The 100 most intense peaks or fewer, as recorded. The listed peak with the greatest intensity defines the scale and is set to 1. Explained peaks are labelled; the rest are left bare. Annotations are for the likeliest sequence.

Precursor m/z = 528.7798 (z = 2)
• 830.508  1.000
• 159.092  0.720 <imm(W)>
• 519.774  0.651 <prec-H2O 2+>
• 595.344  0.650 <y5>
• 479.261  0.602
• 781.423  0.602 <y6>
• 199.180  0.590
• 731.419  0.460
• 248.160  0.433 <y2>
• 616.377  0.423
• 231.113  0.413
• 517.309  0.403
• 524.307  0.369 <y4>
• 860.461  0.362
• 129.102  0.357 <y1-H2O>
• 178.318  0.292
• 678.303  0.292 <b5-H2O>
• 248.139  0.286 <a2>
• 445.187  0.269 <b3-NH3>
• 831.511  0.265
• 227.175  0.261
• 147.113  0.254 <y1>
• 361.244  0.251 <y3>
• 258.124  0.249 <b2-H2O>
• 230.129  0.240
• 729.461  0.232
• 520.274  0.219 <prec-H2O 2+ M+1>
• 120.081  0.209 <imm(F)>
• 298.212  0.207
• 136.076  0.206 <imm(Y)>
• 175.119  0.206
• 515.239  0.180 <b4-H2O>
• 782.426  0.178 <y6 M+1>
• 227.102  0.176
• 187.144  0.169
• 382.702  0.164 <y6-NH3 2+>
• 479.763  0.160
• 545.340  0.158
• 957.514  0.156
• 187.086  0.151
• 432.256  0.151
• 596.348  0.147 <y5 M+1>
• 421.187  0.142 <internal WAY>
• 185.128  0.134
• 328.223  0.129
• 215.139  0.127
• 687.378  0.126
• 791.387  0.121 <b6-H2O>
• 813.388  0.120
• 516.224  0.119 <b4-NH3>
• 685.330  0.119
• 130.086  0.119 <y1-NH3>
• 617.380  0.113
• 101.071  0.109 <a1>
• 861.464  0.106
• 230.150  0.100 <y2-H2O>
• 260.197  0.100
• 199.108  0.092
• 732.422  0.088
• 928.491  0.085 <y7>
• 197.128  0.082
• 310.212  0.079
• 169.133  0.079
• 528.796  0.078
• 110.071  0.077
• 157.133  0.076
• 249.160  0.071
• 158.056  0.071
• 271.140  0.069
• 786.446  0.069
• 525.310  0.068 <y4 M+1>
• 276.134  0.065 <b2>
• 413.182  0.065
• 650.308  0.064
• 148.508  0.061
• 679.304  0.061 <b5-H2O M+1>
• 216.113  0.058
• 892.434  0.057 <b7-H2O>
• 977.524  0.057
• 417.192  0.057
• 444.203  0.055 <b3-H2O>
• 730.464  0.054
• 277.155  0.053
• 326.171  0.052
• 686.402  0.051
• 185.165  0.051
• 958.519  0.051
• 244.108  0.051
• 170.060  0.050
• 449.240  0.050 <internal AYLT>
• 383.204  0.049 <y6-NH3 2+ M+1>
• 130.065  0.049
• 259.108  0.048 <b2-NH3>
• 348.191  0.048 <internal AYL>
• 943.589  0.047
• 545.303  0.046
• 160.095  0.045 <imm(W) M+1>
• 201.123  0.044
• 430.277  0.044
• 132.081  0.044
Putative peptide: QFWAYLTK
Assignment confidence: very strong
Chemical formula: C53H73N11O12 | Calculated mass: 1055.5440 Da | Precursor mass error: +1.0 ppm | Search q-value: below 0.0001 | Neutral mass: 1055.545 Da | Order not shown by the fragments: none

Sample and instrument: Sample details: organism: Homo sapiens; method: Orbitrap Fusion Lumos, trypsin digest, EThcD. Proteins were cut into peptides with trypsin. Fragmentation type: HCD.